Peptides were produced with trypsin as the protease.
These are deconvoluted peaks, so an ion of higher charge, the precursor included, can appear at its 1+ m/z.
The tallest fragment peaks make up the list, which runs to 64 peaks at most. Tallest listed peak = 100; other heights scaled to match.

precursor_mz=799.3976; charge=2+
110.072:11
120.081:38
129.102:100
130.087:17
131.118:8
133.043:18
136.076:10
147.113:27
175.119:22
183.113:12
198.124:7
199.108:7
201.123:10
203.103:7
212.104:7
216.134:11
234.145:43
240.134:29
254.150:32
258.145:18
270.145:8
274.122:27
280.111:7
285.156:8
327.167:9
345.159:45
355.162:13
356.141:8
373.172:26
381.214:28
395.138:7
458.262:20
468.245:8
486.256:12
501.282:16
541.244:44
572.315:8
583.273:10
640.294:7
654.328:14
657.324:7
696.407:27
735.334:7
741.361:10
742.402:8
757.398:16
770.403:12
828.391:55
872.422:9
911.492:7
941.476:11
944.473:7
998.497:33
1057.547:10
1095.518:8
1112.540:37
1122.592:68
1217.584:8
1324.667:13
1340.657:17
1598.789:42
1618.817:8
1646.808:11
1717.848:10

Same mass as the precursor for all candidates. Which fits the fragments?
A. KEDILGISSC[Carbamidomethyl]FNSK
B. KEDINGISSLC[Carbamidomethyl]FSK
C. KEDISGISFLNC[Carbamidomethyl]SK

Chosen: B (KEDINGISSLC[Carbamidomethyl]FSK). The b and y ions that match come to 7 for A, 19 for B and 7 for C.

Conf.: 0.99
Matched peaks:
* 120.081 = immonium F
* 129.102 = y1-H2O
* 130.087 = y1-NH3
* 133.043 = immonium C(cam)
* 147.113 = y1
* 183.113 = int IS-H2O
* 201.123 = int IS
* 216.134 = y2-H2O
* 234.145 = y2
* 240.134 = b2-H2O
* 258.145 = b2
* 274.122 = int LC[Carbamidomethyl]
* 285.156 = int ING
* 355.162 = b3-H2O
* 356.141 = b3-NH3
* 373.172 = b3
* 381.214 = y3
* 395.138 = int C[Carbamidomethyl]FS
* 458.262 = a4
* 468.245 = b4-H2O
* 486.256 = b4
* 541.244 = y4
* 583.273 = b5-NH3
* 640.294 = b6-NH3
* 654.328 = y5
* 657.324 = b6
* 741.361 = y6
* 770.403 = b7
* 828.391 = y7
* 941.476 = y8
* 944.473 = b9
* 998.497 = y9
* 1057.547 = b10
* 1095.518 = y10-NH3
* 1112.540 = y10
* 1217.584 = b11
* 1340.657 = y12